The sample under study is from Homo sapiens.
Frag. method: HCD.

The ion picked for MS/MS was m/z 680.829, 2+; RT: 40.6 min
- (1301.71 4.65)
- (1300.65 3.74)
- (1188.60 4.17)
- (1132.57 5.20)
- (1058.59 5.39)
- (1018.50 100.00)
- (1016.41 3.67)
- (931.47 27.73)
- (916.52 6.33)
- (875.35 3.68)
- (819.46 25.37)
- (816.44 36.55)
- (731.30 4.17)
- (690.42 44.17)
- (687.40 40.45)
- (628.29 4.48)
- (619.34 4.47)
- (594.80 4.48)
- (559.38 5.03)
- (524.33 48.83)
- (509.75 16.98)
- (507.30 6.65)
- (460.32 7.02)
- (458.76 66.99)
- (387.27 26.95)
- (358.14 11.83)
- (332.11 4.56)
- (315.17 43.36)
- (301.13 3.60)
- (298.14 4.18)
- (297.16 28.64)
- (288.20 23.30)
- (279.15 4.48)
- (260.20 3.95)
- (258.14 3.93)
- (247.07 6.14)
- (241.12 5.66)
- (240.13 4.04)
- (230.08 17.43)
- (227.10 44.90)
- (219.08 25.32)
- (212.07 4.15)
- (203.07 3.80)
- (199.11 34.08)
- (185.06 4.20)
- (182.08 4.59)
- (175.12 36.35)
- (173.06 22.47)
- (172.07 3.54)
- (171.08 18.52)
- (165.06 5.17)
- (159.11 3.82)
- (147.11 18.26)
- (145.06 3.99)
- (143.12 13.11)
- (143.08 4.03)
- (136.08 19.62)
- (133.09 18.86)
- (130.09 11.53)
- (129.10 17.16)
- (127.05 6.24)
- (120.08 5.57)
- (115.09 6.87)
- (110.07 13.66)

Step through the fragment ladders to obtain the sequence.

The precursor m/z of 680.829 at charge 2+ translates to a neutral mass of 1359.643 Da.

y ladder, starting at 19.018 for water plus a proton, read from the C-terminus:
y1 175.12: +156.10 = R
y2 288.20: +113.08 = L/I
y3 387.27: +99.07 = V
y4 524.33: +137.06 = H
y5 687.40: +163.07 = Y
y6 816.44: +129.04 = E
y7 931.47: +115.03 = D
y8 1018.50: +87.03 = S
y10 1188.60: +170.10 = tentatively A + V, or G + L/I, order unknown
Gap from the last y ion to MH+: 172.05 = tentatively D + G, order unknown

Here is the b series, read from the N-terminus and starting from a proton (1.007):
b2 173.06: +172.05 = tentatively D + G, order unknown
b3 230.08: +57.02 = G

The complement of y 1018.50 lies 113.08 from b 230.08: L/I

The steps fix <172.05>GLSDEYHVLR, where a mass stands for residues that they leave open. Any L could be I.

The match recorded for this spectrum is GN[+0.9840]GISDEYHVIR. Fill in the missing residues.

The gap of 172.05 is GN[+0.9840], calculated 172.048.
The peptide's calculated mass is 1359.642 Da.

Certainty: very high
Fragment annotation: immonium H (110.07) | immonium Y (136.08) | a2 (145.06) | b2 (173.06) | y1 (175.12) | int SD-H2O (185.06) | int SD (203.07) | b3-H2O (212.07) | b3 (230.08) | int GIS-H2O (240.13) | int GIS (258.14) | y2 (288.20) | int YH (301.13) | int SDE (332.11) | y3 (387.27) | y4-NH3 (507.30) | y8(2+) (509.75) | y4 (524.33) | y10(2+) (594.80) | y5 (687.40) | y6 (816.44) | y7 (931.47) | y8 (1018.50) | y10 (1188.60)